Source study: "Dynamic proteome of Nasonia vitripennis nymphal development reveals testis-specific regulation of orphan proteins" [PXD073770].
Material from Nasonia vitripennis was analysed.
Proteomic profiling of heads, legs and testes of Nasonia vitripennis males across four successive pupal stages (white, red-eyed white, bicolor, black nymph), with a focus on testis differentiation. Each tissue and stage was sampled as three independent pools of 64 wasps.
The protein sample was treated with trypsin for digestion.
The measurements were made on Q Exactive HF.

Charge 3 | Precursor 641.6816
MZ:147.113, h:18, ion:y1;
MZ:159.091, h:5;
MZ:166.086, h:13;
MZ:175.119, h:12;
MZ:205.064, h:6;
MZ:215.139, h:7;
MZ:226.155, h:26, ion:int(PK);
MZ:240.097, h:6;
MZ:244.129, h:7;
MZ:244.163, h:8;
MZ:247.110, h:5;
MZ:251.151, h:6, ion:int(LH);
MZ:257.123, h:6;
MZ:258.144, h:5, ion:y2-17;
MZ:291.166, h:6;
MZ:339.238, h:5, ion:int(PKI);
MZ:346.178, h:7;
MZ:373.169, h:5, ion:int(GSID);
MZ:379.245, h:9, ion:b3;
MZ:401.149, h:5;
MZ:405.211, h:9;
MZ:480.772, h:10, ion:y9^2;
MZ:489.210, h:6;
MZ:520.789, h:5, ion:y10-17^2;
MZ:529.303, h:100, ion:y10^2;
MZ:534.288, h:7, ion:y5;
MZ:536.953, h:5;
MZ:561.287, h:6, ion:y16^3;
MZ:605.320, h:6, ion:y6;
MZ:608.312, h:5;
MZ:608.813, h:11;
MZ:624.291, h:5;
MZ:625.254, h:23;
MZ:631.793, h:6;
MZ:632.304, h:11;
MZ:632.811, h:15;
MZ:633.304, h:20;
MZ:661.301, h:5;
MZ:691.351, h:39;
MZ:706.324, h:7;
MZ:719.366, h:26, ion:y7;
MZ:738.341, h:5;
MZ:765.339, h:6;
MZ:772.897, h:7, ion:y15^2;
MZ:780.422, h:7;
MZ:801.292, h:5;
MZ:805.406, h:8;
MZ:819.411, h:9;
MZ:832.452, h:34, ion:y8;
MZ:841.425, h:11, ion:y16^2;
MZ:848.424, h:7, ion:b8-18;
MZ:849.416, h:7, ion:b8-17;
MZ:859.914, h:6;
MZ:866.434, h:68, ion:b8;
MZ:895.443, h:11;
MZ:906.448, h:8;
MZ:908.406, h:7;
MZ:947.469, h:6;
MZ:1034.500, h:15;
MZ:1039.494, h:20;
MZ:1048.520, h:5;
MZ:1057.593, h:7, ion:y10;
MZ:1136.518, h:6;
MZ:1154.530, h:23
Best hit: KLHGSIDDPKINATTGQK
How sure: 0.99
Molecular formula: C82H139N25O28 | Theoretical neutral mass: 1922.0221 Da | Precursor error: +0.4 ppm | Explained intensity: 48% | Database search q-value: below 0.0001 | Source protein: MICOS complex subunit MIC60 (100123668, A0A7M7LUE4) | Protein positions: 308-325 | Organism: Nasonia vitripennis | Neutral mass: 1922.023 Da | Order taken from the database: K1-L2, G4-D8, T14-Q17
Another precursor seems to contribute: KDGSDYVINGSK (2+), giving 244.129 -> b2, 291.166 -> y3, 405.211 -> y4, 765.339 -> b7, 780.422 -> y7, 1136.518 -> b11, 1154.530 -> y11